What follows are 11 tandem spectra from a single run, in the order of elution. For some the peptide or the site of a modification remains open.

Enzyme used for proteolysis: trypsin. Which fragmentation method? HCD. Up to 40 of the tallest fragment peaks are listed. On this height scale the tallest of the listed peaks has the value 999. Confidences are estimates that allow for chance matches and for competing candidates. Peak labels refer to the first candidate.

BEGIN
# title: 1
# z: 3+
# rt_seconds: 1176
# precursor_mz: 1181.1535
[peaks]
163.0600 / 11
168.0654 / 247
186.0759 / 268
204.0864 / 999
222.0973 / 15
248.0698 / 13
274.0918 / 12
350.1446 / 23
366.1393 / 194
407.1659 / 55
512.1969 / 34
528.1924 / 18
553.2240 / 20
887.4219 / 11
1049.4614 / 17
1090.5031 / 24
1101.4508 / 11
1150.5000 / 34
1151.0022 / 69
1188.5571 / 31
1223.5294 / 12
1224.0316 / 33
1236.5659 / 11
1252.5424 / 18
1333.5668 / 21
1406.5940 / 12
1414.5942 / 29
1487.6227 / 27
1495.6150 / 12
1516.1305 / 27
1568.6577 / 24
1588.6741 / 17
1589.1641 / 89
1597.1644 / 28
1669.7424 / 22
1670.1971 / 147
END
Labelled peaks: no assignments
What it could be: not identified

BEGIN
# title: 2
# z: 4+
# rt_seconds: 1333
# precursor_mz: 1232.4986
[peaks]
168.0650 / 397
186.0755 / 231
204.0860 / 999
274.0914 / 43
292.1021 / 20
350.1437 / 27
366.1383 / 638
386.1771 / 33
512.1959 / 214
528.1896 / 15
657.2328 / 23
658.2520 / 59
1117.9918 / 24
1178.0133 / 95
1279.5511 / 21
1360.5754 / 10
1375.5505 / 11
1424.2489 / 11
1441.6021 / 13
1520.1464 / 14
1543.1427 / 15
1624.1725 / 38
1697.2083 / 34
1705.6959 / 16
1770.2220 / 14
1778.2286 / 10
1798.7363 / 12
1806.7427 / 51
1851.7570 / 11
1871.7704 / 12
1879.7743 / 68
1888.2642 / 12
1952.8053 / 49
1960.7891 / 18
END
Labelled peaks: no assignments
What it could be: no peptide assigned

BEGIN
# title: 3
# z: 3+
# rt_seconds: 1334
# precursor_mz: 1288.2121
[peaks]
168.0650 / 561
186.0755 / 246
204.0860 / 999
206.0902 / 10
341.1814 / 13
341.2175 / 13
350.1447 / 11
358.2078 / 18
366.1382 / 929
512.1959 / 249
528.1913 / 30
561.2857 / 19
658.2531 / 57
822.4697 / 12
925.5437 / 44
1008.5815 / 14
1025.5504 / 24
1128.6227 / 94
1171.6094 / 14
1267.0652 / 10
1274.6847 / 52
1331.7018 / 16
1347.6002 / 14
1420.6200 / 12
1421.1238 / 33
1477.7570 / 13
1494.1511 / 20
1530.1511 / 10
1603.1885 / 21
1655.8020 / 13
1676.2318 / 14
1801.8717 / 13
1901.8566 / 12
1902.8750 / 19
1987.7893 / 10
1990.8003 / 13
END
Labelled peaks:
358.2078 → y_3
341.2175 → b_3
341.1814 → y_3-NH3
168.0650 → HexNAc-2H2O oxonium
186.0755 → HexNAc-H2O oxonium
204.0860 → HexNAc oxonium
366.1382 → HexHexNAc oxonium
512.1959 → HexHexNAcFuc oxonium
528.1913 → Hex2HexNAc oxonium
925.5437 → Y0
1128.6227 → Y1
1274.6847 → Y1+Fuc
1331.7018 → Y2
1477.7570 → Y2+Fuc
1655.8020 → Y4
What it could be:
#1 LLNINPNK carrying about 2936 Da of N-glycan of unsettled composition, taking the precursor as the M+1 isotope peak (probable)

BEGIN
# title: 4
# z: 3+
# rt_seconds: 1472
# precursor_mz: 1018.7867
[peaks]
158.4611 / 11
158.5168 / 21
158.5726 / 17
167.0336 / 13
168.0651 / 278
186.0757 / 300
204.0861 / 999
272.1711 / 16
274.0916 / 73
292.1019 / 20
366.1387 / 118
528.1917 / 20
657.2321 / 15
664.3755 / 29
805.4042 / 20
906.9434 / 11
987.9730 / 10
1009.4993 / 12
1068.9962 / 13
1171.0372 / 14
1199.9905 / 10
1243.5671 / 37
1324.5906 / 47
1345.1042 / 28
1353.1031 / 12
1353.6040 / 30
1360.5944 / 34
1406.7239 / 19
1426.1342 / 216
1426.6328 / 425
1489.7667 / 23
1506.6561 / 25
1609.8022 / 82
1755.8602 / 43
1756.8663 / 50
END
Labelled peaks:
272.1711 → y_2
664.3755 → y_5
1009.4993 → y_8
168.0651 → HexNAc-2H2O oxonium
186.0757 → HexNAc-H2O oxonium
204.0861 → HexNAc oxonium
366.1387 → HexHexNAc oxonium
528.1917 → Hex2HexNAc oxonium
805.4042 → Y1^2
906.9434 → Y2^2
987.9730 → Y3^2
1068.9962 → Y4^2
1406.7239 → Y0
1609.8022 → Y1
1755.8602 → Y1+Fuc
1756.8663 → Y1+Fuc M+1
What it could be:
#1 GLNLTEDTYKPR carrying about 1648 Da of N-glycan of unsettled composition (probable)

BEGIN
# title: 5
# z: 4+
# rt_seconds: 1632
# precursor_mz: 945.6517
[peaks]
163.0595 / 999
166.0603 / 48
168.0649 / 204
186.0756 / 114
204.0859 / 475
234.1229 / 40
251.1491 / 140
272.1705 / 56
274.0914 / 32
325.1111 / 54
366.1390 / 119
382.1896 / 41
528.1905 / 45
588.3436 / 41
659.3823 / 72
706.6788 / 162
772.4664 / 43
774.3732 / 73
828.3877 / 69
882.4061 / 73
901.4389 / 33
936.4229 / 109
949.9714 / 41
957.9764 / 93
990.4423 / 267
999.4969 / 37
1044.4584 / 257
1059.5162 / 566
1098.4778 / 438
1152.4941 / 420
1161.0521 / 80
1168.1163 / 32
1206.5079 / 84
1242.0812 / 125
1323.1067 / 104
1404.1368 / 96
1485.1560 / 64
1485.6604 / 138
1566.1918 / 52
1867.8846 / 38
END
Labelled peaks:
272.1705 → y_2
588.3436 → y_5
659.3823 → y_6
772.4664 → y_7
901.4389 → y_16^2
251.1491 → b_2
382.1896 → b_3
168.0649 → HexNAc-2H2O oxonium
186.0756 → HexNAc-H2O oxonium
204.0859 → HexNAc oxonium
366.1390 → HexHexNAc oxonium
528.1905 → Hex2HexNAc oxonium
706.6788 → Y1^3
774.3732 → Y2^3
828.3877 → Y3^3
882.4061 → Y4^3
936.4229 → Y5^3
957.9764 → Y0^2
1059.5162 → Y1^2
1161.0521 → Y2^2
1242.0812 → Y3^2
1323.1067 → Y4^2
1404.1368 → Y5^2
What it could be:
#1 IHMDC(+57.02)SN(+1864.63)LTALATSKPR (probable)

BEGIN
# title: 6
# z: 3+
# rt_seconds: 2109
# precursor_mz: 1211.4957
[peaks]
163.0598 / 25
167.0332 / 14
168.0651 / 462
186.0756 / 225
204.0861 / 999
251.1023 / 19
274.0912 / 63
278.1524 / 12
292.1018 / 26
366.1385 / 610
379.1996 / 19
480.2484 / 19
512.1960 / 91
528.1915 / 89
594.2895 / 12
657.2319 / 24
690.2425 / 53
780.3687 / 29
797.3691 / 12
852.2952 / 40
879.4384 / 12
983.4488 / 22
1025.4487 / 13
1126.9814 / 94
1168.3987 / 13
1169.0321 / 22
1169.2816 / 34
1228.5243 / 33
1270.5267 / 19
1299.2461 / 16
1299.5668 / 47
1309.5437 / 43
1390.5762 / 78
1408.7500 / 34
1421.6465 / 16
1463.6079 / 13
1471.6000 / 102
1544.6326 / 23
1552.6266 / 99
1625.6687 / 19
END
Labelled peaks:
278.1524 → y_2
379.1996 → y_3
480.2484 → y_4
594.2895 → y_5
780.3687 → y_6
879.4384 → y_7
1270.5267 → b_11
1552.6266 → b_13-H2O
251.1023 → a_2
168.0651 → HexNAc-2H2O oxonium
186.0756 → HexNAc-H2O oxonium
204.0861 → HexNAc oxonium
366.1385 → HexHexNAc oxonium
528.1915 → Hex2HexNAc oxonium
1025.4487 → Y0^2
1126.9814 → Y1^2
1228.5243 → Y2^2
1309.5437 → Y3^2
1390.5762 → Y4^2
1471.6000 → Y5^2
What it could be:
#1 DYGSQEDFTQVWNTTMK with an N-glycan of about 1582 Da, composition not settled, taking the precursor as the M+1 isotope peak (probable)

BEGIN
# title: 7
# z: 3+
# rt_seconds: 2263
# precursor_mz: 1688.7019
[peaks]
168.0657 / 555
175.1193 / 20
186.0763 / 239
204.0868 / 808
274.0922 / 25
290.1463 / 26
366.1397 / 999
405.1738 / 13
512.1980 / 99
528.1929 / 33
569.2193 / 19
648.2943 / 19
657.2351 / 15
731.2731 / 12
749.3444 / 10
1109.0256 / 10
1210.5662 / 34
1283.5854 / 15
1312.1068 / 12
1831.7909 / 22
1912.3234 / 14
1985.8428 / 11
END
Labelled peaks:
175.1193 → y_1
290.1463 → y_2
405.1738 → y_3
648.2943 → y_6
749.3444 → y_7
168.0657 → HexNAc-2H2O oxonium
186.0763 → HexNAc-H2O oxonium
204.0868 → HexNAc oxonium
274.0922 → NeuAc-H2O oxonium
366.1397 → HexHexNAc oxonium
528.1929 → Hex2HexNAc oxonium
657.2351 → HexHexNAcNeuAc oxonium
1109.0256 → Y0^2
1210.5662 → Y1^2
1312.1068 → Y2^2
What it could be:
#1 SLGSGGSVSQLFSNFTGSVDDR with an N-glycan of about 2847 Da, composition not settled (probable)

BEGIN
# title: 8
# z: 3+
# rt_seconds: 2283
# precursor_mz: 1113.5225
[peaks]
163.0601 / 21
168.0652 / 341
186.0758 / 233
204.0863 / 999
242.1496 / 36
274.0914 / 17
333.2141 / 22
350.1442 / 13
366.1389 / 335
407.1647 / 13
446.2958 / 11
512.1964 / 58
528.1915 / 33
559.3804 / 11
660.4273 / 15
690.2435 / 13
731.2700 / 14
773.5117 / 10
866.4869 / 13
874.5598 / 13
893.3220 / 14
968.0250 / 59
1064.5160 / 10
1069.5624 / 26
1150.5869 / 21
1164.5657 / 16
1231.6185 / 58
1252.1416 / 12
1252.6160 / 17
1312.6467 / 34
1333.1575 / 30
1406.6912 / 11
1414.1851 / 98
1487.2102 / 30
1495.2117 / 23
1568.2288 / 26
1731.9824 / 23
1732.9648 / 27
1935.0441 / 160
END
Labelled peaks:
333.2141 → y_3
446.2958 → y_4
559.3804 → y_5
660.4273 → y_6
773.5117 → y_7
874.5598 → y_8
242.1496 → b_2
168.0652 → HexNAc-2H2O oxonium
186.0758 → HexNAc-H2O oxonium
204.0863 → HexNAc oxonium
366.1389 → HexHexNAc oxonium
512.1964 → HexHexNAcFuc oxonium
528.1915 → Hex2HexNAc oxonium
866.4869 → Y0^2
968.0250 → Y1^2
1069.5624 → Y2^2
1150.5869 → Y3^2
1231.6185 → Y4^2
1312.6467 → Y5^2
1935.0441 → Y1
What it could be:
#1 LQLSNGN(+1606.59)MTLTLLSVK (probable)

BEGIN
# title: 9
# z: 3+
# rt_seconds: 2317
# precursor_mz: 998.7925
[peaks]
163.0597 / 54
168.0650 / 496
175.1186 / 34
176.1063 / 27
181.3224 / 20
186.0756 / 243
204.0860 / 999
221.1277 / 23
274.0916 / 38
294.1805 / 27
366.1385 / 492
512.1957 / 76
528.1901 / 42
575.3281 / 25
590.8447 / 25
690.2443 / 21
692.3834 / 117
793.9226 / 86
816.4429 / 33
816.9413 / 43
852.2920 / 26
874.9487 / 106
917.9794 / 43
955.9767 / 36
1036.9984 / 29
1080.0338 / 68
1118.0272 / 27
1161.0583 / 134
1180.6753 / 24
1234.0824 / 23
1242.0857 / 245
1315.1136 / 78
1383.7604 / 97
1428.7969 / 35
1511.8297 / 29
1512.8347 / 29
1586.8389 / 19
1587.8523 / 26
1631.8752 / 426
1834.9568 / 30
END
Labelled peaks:
175.1186 → y_1
575.3281 → y_4
1180.6753 → y_10
590.8447 → y_10^2
221.1277 → a_2
168.0650 → HexNAc-2H2O oxonium
186.0756 → HexNAc-H2O oxonium
204.0860 → HexNAc oxonium
366.1385 → HexHexNAc oxonium
512.1957 → HexHexNAcFuc oxonium
528.1901 → Hex2HexNAc oxonium
816.4429 → Y1^2
917.9794 → Y2^2
1080.0338 → Y4^2
1161.0583 → Y5^2
1428.7969 → Y0
1631.8752 → Y1
1834.9568 → Y2
294.1805 → int PPV
816.9413 → Y1^2 M+1
What it could be:
#1 FTPPVVNVTWLR with an N-glycan of about 1566 Da, composition not settled (probable)

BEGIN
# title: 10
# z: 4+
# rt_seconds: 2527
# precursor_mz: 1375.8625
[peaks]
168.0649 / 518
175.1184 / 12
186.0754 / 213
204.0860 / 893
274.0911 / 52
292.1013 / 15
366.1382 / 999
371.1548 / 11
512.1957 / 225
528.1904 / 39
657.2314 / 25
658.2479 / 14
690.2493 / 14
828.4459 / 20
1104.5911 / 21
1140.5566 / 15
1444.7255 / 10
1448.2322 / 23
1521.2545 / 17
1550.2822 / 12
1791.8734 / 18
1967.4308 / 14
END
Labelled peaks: no assignments
What it could be: unassigned

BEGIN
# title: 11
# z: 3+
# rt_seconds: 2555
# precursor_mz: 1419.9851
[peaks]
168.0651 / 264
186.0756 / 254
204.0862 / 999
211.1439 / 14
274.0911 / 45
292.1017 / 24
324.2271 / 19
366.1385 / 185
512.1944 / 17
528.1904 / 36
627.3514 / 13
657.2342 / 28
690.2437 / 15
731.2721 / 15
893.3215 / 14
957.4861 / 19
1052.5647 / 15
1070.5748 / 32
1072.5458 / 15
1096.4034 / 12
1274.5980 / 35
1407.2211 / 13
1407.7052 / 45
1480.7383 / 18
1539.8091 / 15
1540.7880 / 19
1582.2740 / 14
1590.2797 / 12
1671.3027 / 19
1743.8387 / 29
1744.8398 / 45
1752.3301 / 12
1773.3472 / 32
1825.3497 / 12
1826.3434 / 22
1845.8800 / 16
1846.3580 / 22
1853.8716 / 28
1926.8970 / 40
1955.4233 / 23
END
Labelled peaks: no assignments
What it could be: no reliable match